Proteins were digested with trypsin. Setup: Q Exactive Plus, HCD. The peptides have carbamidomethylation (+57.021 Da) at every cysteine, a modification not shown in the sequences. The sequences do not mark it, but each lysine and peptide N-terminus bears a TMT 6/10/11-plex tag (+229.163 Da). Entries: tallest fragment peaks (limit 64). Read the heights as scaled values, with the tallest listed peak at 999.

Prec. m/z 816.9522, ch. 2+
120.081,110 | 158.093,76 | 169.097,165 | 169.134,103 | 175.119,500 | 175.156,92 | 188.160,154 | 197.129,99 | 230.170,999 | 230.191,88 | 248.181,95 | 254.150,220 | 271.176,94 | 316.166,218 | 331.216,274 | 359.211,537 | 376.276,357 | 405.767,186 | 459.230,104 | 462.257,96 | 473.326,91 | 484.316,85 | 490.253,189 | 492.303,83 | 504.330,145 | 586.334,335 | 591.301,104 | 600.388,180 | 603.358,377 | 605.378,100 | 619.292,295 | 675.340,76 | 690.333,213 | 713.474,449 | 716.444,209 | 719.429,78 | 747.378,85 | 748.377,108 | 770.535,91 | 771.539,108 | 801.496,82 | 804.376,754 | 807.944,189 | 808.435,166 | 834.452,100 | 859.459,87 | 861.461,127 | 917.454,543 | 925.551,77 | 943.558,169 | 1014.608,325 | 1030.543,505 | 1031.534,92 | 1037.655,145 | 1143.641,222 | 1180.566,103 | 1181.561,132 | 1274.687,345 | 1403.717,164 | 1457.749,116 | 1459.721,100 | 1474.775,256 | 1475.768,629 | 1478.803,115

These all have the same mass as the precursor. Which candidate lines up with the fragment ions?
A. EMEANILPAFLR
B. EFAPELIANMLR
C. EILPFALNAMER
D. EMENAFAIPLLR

A, namely EMEANILPAFLR. Matching b and y ions: 14 for A, 3 for B, 3 for C and 8 for D.

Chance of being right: 99%
Identified fragments: 120.081 imm. F, 158.093 y1-NH3, 169.097 int PA, 175.119 y1, 230.170 whole tag, 271.176 y2-NH3, 316.166 int PAF, 331.216 a1, 359.211 b1, 462.257 a2, 490.253 b2, 586.334 y5-NH3, 591.301 a3, 603.358 y5, 619.292 b3, 690.333 b4, 716.444 y6, 804.376 b5, 807.944 precursor-H2O(2+), 808.435 precursor-NH3(2+), 917.454 b6, 943.558 y8, 1014.608 y9, 1030.543 b7, 1143.641 y10, 1274.687 y11